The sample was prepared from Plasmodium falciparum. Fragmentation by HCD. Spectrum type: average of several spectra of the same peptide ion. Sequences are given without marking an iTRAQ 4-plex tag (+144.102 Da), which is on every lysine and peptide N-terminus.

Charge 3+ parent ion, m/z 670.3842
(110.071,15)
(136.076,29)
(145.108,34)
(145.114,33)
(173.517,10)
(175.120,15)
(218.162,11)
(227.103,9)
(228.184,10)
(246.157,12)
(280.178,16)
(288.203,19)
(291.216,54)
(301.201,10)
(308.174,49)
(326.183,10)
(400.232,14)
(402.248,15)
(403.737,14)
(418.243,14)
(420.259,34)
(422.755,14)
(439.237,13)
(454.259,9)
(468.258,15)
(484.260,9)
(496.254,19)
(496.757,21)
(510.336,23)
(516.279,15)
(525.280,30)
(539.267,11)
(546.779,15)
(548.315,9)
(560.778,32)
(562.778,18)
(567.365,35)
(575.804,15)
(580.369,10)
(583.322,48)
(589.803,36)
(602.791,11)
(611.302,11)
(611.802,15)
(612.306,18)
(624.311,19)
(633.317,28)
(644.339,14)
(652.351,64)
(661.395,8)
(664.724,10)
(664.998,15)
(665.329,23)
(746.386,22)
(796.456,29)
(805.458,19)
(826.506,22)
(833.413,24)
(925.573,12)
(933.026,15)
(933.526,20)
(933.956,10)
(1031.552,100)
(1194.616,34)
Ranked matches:
#1 TATPEQAQLVHKEIR - very strong, 99%
PTMs: only the fixed ones; Elemental formula: C82[13C]6H149N25[15N]2O26; Share of listed intensity explained: 15%; Cleavages seen: 7 of 14; Source protein: Triosephosphate isomerase (TPI, Q7KQM0); Position in protein: 175-189
Matched peaks:
145.108,tag ion
796.456,y12^2
826.506,y5
288.203,y2
110.071,imm H
175.120,y1
400.232,b3-H2O
418.243,b3
644.339,b5
925.573,y6
246.157,b1
218.162,a1